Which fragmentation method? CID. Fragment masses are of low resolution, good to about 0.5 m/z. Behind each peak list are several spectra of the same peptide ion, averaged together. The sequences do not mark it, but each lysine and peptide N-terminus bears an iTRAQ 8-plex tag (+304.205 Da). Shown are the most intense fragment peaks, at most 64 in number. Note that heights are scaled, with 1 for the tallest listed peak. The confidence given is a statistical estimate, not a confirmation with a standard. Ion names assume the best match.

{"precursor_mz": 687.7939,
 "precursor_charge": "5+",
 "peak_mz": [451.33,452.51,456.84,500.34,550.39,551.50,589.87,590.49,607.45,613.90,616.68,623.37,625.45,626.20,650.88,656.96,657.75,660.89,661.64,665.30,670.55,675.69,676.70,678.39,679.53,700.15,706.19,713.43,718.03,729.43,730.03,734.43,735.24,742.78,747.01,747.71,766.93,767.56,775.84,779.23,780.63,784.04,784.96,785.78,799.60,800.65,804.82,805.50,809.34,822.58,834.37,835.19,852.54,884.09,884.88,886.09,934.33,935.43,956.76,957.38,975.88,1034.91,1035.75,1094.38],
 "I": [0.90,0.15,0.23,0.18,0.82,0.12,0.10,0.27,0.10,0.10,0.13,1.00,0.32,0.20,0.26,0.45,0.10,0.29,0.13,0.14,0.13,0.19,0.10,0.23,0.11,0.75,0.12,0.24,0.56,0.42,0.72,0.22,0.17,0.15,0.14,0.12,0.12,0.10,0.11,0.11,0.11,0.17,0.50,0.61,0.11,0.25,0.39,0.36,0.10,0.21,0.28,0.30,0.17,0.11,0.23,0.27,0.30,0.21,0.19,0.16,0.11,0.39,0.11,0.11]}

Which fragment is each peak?
y1 +K at 451.33 | y2 +V at 550.39 | y4 +TE at 780.63 | y9++ at 625.45 | y12++ +TFA at 784.96 | y14++ +VV at 884.09 | y17++ +PGM(ox) at 1034.91 | b12++ at 934.33 | y13++ or y18+++ at 834.37 | y1 13C at 452.51 | y2 13C at 551.50

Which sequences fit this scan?
VETGMIKPGM(ox)VVTFAPTGLTTEVK
Posterior probability: 0.90
Could also be: VETGM(ox)IKPGMVVTFAPTGLTTEVK 0.05

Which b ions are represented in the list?
b12.

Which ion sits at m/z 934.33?
m/z 934.33 corresponds to b12++, i.e. the first 12 residues (VETGMIKPGMVV), charge 2+.

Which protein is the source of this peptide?
Elongation factor 1-alpha 1 (A1, P0DH99), residues 255 to 278; number of other genes with the same peptide: 3.